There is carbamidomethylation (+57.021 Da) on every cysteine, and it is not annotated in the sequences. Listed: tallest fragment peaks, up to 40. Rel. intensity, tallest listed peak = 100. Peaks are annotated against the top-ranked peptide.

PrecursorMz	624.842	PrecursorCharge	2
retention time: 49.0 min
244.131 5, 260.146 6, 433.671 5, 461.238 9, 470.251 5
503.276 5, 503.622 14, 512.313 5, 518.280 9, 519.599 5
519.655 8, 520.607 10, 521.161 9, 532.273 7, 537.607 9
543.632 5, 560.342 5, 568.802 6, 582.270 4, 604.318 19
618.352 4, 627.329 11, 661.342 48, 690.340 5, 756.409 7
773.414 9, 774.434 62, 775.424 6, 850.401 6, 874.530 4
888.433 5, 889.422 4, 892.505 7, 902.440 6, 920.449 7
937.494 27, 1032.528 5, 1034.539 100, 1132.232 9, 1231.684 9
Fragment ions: 503.28 is y_4; 604.32 is y_5 +T; 661.34 is y_6 +G; 774.43 is y_7 +L; 937.49 is y_8 +Y; 1034.54 is y_9 +P; 244.13 is y_2-H2O; 756.41 is y_7-H2O; 920.45 is y_8-NH3; 532.27 is internal PYLGT
Peptide candidates:
1. LTPYLGTLQDK, confident, 99%
Formula: C57H93N13O18
Calculated mass: 1247.6762 Da
Share of listed intensity explained: 58%
Cleavages seen: 6 of 10
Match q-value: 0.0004
Neutral mass: 1247.669 Da
Order not fixed by the main ion series: L1-T2, L8-K11

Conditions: Proteolysis: trypsin. Mass spectrometer: timsTOF Pro.